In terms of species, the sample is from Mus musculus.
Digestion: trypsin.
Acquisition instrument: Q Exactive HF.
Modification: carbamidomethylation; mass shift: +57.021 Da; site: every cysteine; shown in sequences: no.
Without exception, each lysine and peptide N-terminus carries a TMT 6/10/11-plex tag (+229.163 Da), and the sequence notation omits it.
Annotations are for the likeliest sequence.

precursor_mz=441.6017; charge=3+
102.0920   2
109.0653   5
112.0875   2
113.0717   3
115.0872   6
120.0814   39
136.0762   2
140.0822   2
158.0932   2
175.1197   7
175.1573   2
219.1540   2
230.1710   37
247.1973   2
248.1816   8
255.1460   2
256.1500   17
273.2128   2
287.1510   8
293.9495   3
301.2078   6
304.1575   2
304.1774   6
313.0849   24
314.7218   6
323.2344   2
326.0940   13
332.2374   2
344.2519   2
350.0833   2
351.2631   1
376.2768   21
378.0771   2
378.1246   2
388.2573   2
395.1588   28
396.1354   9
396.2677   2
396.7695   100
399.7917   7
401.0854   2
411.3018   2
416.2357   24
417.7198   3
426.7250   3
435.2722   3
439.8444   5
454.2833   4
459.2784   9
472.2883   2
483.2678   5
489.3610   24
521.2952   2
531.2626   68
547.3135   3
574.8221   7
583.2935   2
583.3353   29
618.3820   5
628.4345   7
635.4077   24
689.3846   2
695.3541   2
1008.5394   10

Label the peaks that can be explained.
R-NH3 immonium at 112.0875 | F immonium at 120.0814 | whole tag at 230.1710 | a1 at 273.2128 | b1 at 301.2078 | internal FR at 304.1774 | y3-NH3++ at 314.7218 | y3++ at 323.2344 | y1 at 376.2768 | y4-NH3++ at 388.2573 | y4++ at 396.7695 | b2 at 416.2357 | b5++ at 417.7198 | y5++ at 454.2833 | y2 at 489.3610 | b3 at 531.2626 | y3-NH3 at 628.4345

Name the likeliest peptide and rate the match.
ADDFRLK (high, 98%)